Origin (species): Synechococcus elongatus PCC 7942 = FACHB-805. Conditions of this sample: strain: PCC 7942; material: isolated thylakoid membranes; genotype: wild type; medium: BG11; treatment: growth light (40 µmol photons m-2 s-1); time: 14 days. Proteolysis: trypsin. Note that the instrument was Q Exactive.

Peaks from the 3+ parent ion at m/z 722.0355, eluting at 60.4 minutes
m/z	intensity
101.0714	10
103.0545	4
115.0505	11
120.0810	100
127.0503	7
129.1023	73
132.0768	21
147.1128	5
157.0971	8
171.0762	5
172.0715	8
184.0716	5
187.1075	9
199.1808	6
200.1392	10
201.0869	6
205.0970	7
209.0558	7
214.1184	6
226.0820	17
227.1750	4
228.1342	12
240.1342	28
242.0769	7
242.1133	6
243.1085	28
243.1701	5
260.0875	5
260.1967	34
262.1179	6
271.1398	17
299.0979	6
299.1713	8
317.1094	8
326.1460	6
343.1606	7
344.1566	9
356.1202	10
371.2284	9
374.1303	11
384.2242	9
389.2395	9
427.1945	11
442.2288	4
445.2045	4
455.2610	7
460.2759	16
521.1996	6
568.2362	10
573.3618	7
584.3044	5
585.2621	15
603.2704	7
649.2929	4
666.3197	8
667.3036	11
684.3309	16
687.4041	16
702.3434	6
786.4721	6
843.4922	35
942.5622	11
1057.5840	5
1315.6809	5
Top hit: NQTTGTVFGGGSDVGVNLAEKL
Confidence in the match: 0.99
Modifications: none
Formula: C92H150N26O34
Bond coverage: 15 of 21
Residues whose order the peaks leave open: N1-Q2, G5-T6, G9-S12, K21-L22
Fragment assignments:
101.0714	10	Q immonium
103.0545	4	unassigned
115.0505	11	int. GG
120.0810	100	F immonium
127.0503	7	unassigned
129.1023	73	int. VG-CO
132.0768	21	unassigned
147.1128	5	unassigned
157.0971	8	int. VG
171.0762	5	unassigned
172.0715	8	int. GGG
184.0716	5	unassigned
187.1075	9	unassigned
199.1808	6	unassigned
200.1392	10	int. NL-CO
201.0869	6	int. AE
205.0970	7	int. FG
209.0558	7	unassigned
214.1184	6	int. VN
226.0820	17	b2-NH3
227.1750	4	unassigned
228.1342	12	int. NL
240.1342	28	unassigned
242.0769	7	int. GSD-H2O
242.1133	6	unassigned
243.1085	28	b2
243.1701	5	y2-NH3
260.0875	5	int. GSD
260.1967	34	y2
262.1179	6	int. FGG
271.1398	17	int. GVN
299.0979	6	unassigned
299.1713	8	int. NLA
317.1094	8	int. GGSD
326.1460	6	b3-H2O
343.1606	7	unassigned
344.1566	9	b3
356.1202	10	unassigned
371.2284	9	y3-H2O
374.1303	11	unassigned
384.2242	9	int. GVNL
389.2395	9	y3
427.1945	11	b4-H2O
442.2288	4	unassigned
445.2045	4	b4
455.2610	7	unassigned
460.2759	16	y4
521.1996	6	unassigned
568.2362	10	unassigned
573.3618	7	y5
584.3044	5	unassigned
585.2621	15	b6-H2O
603.2704	7	b6
649.2929	4	unassigned
666.3197	8	unassigned
667.3036	11	unassigned
684.3309	16	b7-H2O
687.4041	16	y6
702.3434	6	b7
786.4721	6	y7
843.4922	35	y8
942.5622	11	y9
1057.5840	5	y10
1315.6809	5	y14